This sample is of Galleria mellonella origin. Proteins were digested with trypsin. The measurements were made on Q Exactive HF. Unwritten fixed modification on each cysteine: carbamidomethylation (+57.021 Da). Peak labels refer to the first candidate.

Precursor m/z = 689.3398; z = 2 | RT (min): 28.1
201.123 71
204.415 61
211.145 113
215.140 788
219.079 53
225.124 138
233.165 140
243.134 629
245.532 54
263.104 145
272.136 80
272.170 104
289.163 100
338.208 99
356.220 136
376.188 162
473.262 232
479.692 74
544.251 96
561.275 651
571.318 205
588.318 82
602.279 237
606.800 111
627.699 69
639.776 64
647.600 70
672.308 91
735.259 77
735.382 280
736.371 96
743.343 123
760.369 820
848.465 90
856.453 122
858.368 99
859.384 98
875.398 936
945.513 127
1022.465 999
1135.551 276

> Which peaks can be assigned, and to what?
{"215.14": "a2", "225.12": "b2-H2O", "243.13": "b2", "263.10": "int FD", "272.14": "y2-NH3", "289.16": "y2", "338.21": "b3-H2O", "356.22": "b3", "376.19": "int LFD", "544.25": "y5-NH3", "561.28": "y5", "672.31": "y6-NH3", "743.34": "y7-NH3", "760.37": "y7", "858.37": "y8-NH3", "875.40": "y8", "1022.47": "y9", "1135.55": "y10"}

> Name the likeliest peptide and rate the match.
1. ELLFDAQGSQNR (prob. 0.90)

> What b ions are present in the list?
b2 and b3.

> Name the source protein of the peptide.
Apolipophorin isoform X1 (LOC113521068, A0A6J1X726), residues 1016 to 1027.

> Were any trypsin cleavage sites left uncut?
Count: 0.

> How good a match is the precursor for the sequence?
theoretical_mz=689.3415; error=-2.5 ppm.